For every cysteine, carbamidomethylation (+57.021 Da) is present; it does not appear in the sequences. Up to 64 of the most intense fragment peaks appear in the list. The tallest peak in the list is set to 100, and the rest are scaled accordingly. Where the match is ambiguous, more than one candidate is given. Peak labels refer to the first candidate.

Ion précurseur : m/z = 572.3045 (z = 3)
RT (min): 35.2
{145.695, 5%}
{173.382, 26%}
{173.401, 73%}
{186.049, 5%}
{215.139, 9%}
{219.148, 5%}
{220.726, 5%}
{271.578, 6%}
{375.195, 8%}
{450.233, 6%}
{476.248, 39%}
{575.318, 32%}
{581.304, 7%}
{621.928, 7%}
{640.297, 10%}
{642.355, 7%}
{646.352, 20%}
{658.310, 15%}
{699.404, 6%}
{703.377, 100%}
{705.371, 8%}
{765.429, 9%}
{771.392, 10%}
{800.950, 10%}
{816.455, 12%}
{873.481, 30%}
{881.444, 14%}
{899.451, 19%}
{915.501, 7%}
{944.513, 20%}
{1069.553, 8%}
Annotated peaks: 375.195 -> y(3); 476.248 -> y(4); 575.318 -> y(5); 646.352 -> y(6); 703.377 -> y(7); 816.455 -> y(8); 873.481 -> y(9); 944.513 -> y(10); 658.310 -> b(7); 771.392 -> b(8); 899.451 -> b(10); 1069.553 -> b(12); 640.297 -> b(7)-18; 881.444 -> b(10)-18; 215.139 -> a(2)
Assignment: ELASGEALAGLGAVTQ[+0.9840]AR
Confidence: 0.95
Next best: none found
Molecular formula: C72H123N21O27
Calculated mass: 1713.8897 Da
Error: +1.1 ppm
Intensity explained: 64%
Cleavages seen: 9 of 17
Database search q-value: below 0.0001
Species: Ferrimicrobium acidiphilum
Residues the ladder does not order: E1-A7, Q16-R18

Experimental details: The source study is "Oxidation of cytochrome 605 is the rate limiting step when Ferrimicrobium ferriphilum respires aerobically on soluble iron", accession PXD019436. The sample material stems from Ferrimicrobium acidiphilum DSM 19497. Recorded for this sample: run type: fraction series; strain: DSM 19497; material: cells; fraction: basic reverse phase fraction 08. The sample was digested using trypsin. The fragmentation method was HCD, and the measurements were made on Orbitrap Fusion.